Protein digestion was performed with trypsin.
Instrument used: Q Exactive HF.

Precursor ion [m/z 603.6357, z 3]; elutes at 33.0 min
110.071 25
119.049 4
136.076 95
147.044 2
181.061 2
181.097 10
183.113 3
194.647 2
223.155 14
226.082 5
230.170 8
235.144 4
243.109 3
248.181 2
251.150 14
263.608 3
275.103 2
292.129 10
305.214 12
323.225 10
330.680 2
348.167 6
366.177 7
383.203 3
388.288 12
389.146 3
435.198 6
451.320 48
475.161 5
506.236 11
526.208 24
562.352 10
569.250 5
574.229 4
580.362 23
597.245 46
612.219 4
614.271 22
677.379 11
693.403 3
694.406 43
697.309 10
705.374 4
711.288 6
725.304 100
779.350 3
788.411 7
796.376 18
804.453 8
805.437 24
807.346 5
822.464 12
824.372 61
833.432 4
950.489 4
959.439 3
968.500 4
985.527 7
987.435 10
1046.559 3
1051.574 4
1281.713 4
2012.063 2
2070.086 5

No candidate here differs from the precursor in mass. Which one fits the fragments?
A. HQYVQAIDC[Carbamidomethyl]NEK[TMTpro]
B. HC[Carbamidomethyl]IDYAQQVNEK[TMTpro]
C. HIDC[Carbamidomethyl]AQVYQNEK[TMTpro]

Option C: HIDC[Carbamidomethyl]AQVYQNEK[TMTpro]. Number of matched b and y ions: 3 for A, 5 for B and 13 for C.

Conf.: very strong
Peak labels:
  451.320 y1
  580.362 y2
  694.406 y3
  822.464 y4
  985.527 y5
  251.150 b2
  366.177 b3
  526.208 b4
  263.608 b4++
  597.245 b5
  725.304 b6
  824.372 b7
  987.435 b8
  562.352 y2-H2O
  677.379 y3-NH3
  804.453 y4-H2O
  805.437 y4-NH3
  968.500 y5-NH3
  348.167 b3-H2O
  807.346 b7-NH3
  223.155 a2
  569.250 a5
  697.309 a6
  796.376 a7
  959.439 a8
  243.109 internal QN
  292.129 internal YQ
  389.146 internal IDC[Carbamidomethyl]
  475.161 internal DC[Carbamidomethyl]AQ
  110.071 imm. H
  136.076 imm. Y
  305.214 intact tag